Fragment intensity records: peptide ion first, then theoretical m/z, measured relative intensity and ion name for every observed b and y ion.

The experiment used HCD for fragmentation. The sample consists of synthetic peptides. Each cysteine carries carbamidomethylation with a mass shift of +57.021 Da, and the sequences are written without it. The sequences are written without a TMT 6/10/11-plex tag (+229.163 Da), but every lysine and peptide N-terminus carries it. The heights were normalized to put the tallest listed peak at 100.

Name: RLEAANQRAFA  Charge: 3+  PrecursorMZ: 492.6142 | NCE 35
193.639:62 <b1++>, 237.123:50 <y2+>, 314.703:100 <b3++>
350.221:23 <b4++>, 385.740:42 <b5++>, 442.761:96 <b6++>
464.262:42 <y4+>, 506.790:63 <b7++>, 584.841:10 <b8++>
592.320:35 <y5+>, 706.363:63 <y6+>, 777.400:52 <y7+>
848.437:37 <y8+>

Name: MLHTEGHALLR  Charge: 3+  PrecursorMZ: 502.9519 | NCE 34
175.119:36 <y1+>, 288.203:9 <y2+>, 305.195:37 <y5++>
306.180:58 <b3++>, 333.706:51 <y6++>, 356.704:33 <b4++>
361.211:29 <b1+>, 398.227:20 <y7++>, 401.287:22 <y3+>
421.226:13 <b5++>, 448.751:21 <y8++>, 449.736:7 <b6++>
472.324:64 <y4+>, 474.295:100 <b2+>, 517.281:9 <y9++>
518.266:19 <b7++>, 553.784:19 <b8++>, 609.383:23 <y5+>
610.326:9 <b9++>, 611.354:37 <b3+>, 666.405:72 <y6+>
712.401:4 <b4+>, 795.447:44 <y7+>, 841.444:9 <b5+>
896.495:30 <y8+>, 898.465:12 <b6+>

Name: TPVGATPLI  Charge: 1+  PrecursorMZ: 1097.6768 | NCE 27
331.218:19 <b1+>, 342.239:6 <y3+>, 443.286:4 <y4+>
527.339:16 <b3+>, 584.361:8 <b4+>, 655.398:31 <b5+>
756.445:100 <b6+>, 767.466:39 <y8+>, 966.582:17 <b8+>

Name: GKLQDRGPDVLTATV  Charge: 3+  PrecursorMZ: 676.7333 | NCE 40
118.086:17 <y1+>, 219.134:55 <y2+>, 287.192:2 <b1+>
322.728:3 <b2++>, 379.270:2 <b3++>, 500.813:23 <b5++>
578.864:8 <b6++>, 607.375:3 <b7++>, 644.450:2 <b2+>
655.901:2 <b8++>, 713.414:100 <b9++>, 762.949:26 <b10++>
819.491:18 <b11++>, 870.014:12 <b12++>, 905.533:5 <b13++>
1000.619:6 <b5+>

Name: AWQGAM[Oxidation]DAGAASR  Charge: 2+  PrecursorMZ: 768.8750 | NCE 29
175.119:14 <y1+>, 262.151:2 <y2+>, 301.207:25 <b1+>
333.188:2 <y3+>, 461.247:3 <y5+>, 487.287:18 <b2+>
532.284:100 <y6+>, 615.345:18 <b3+>, 647.311:2 <y7+>
672.367:7 <b4+>, 743.404:6 <b5+>, 890.439:2 <b6+>
922.405:13 <y10+>, 1005.466:44 <b7+>, 1050.463:6 <y11+>
1204.562:3 <b10+>, 1236.543:13 <y12+>, 1275.599:3 <b11+>
1362.631:3 <b12+>

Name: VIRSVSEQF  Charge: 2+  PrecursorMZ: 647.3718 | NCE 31
166.086:15 <y1+>, 294.145:13 <y2+>, 329.239:24 <b1+>
343.232:6 <b4++>, 392.766:6 <b5++>, 436.282:10 <b6++>
442.323:8 <b2+>, 500.803:82 <b7++>, 510.219:2 <y4+>
564.832:100 <b8++>, 598.424:2 <b3+>, 685.456:2 <b4+>
784.524:4 <b5+>, 852.421:6 <y7+>, 871.556:5 <b6+>
965.505:22 <y8+>, 1000.599:18 <b7+>, 1128.657:7 <b8+>

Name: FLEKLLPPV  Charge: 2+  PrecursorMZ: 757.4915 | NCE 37
215.139:44 <y2+>, 312.192:82 <y3+>, 377.239:7 <b1+>
488.815:31 <b4++>, 490.323:4 <b2+>, 545.357:88 <b5++>
601.899:100 <b6++>, 619.365:7 <b3+>, 650.426:7 <b7++>
895.618:1 <y6+>, 976.623:14 <b4+>, 1089.707:21 <b5+>
1202.791:17 <b6+>

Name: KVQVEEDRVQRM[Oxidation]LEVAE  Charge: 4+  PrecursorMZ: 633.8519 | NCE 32
148.060:43 <y1+>, 219.098:29 <y2+>, 294.218:29 <b1++>
407.781:29 <b3++>, 481.617:14 <b8+++>, 521.837:29 <b5++>
586.358:100 <b6++>, 623.832:14 <y10++>, 643.871:43 <b7++>
681.346:29 <y11++>, 772.103:57 <b15+++>

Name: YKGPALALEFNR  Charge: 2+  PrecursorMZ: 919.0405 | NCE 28
175.119:69 <y1+>, 289.162:9 <y2+>, 393.234:34 <b1+>
436.230:82 <y3+>, 544.847:40 <b6++>, 565.273:16 <y4+>
580.366:77 <b7++>, 636.908:58 <b8++>, 678.357:13 <y5+>
701.429:100 <b9++>, 722.927:47 <y11++>, 750.491:65 <b2+>
774.963:28 <b10++>, 807.513:32 <b3+>, 831.985:39 <b11++>
862.478:13 <y7+>, 933.515:7 <y8+>, 975.603:25 <b5+>
1030.568:38 <y9+>, 1087.589:96 <y10+>, 1159.724:36 <b7+>
1272.808:25 <b8+>, 1401.851:61 <b9+>, 1444.847:45 <y11+>
1548.919:5 <b10+>, 1662.962:55 <b11+>

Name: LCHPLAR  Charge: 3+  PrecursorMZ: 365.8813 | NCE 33
175.119:35 <y1+>, 228.650:56 <y4++>, 246.156:30 <y2+>
297.180:2 <y5++>, 320.676:6 <b3++>, 343.254:45 <b1+>
359.240:59 <y3+>, 377.195:2 <y6++>, 425.744:2 <b5++>
456.293:100 <y4+>, 503.285:80 <b2+>, 593.352:4 <y5+>
640.344:15 <b3+>, 753.382:3 <y6+>

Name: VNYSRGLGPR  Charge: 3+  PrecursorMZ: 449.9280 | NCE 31
175.119:32 <y1+>, 221.642:1 <y4++>, 272.172:8 <y2+>
328.204:4 <y6++>, 329.193:39 <y3+>, 329.239:13 <b1+>
371.720:5 <y7++>, 425.243:39 <b5++>, 442.277:15 <y4+>
443.282:57 <b2+>, 453.251:5 <y8++>, 453.753:12 <b6++>
499.299:73 <y5+>, 510.295:32 <b7++>, 538.806:100 <b8++>
587.333:28 <b9++>, 606.345:31 <b3+>, 693.377:12 <b4+>

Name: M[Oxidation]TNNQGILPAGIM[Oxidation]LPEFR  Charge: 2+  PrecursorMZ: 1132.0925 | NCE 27
175.119:24 <y1+>, 322.187:61 <y2+>, 377.206:29 <b1+>
451.230:6 <y3+>, 478.253:10 <b2+>, 548.283:61 <y4+>
592.296:9 <b3+>, 661.367:14 <y5+>, 706.339:15 <b4+>
808.402:17 <y6+>, 834.398:36 <b5+>, 891.419:8 <b6+>
978.508:17 <y8+>, 1004.503:50 <b7+>, 1049.545:8 <y9+>
1117.587:100 <b8+>, 1146.598:99 <y10+>, 1259.682:31 <y11+>
1285.677:10 <b10+>, 1342.699:7 <b11+>, 1429.787:12 <y13+>
1455.783:8 <b12+>

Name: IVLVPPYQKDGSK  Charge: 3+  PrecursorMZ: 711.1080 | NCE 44
343.254:71 <b1+>, 376.276:16 <y1+>, 442.323:92 <b2+>
463.308:6 <y2+>, 496.811:5 <y5++>, 520.329:38 <y3+>
555.407:100 <b3+>, 560.840:4 <y6++>, 635.356:15 <y4+>
642.372:5 <y7++>, 654.475:31 <b4+>, 690.898:20 <y8++>
739.424:37 <y9++>, 788.959:1 <y10++>, 992.614:4 <y5+>
1283.736:3 <y7+>, 1380.789:3 <y8+>, 1477.842:6 <y9+>